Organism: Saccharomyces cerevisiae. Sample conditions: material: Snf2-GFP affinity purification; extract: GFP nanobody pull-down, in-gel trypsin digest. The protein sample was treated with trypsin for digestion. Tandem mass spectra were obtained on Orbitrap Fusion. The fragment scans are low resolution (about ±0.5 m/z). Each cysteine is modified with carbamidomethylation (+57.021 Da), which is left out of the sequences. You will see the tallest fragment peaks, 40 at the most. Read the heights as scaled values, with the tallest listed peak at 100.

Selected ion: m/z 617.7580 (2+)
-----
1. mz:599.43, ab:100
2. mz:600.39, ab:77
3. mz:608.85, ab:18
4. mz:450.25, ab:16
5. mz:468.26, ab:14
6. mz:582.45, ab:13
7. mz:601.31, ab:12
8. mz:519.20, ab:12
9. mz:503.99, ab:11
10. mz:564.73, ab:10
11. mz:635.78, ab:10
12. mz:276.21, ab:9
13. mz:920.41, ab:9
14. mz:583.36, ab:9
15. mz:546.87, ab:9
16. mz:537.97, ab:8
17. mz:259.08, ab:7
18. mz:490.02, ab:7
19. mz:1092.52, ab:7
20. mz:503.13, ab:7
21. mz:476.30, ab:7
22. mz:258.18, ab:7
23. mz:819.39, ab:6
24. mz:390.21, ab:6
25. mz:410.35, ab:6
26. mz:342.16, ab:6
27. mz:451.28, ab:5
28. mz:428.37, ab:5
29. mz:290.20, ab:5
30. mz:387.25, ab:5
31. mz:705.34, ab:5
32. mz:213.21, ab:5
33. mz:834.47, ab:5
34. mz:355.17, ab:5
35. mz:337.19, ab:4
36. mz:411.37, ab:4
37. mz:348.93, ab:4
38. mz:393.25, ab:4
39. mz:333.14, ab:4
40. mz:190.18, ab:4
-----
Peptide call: AAGDTNNS[+27.9949]WDR [0.85]
Chemical formula: C49H71N17O21; Monoisotopic mass: 1233.5010 Da; Backbone bonds with an ion: 7 of 10; From protein: Hydroxyacylglutathione hydrolase, cytoplasmic isozyme (GLO2, Q05584); Residues: 250-260; Organism: Saccharomyces cerevisiae; Measured neutral mass: 1233.501 Da; Residues the ladder does not order: G3-D4, N7-S8, D10-R11
Peaks accounted for: 290.20: y2; 410.35: y6(2+); 476.30: y3; 537.97: y9-18(2+); 546.87: y9(2+); 582.45: y10(2+); 608.85: precursor-18(2+); 705.34: y5; 819.39: y6; 920.41: y7; 1092.52: y9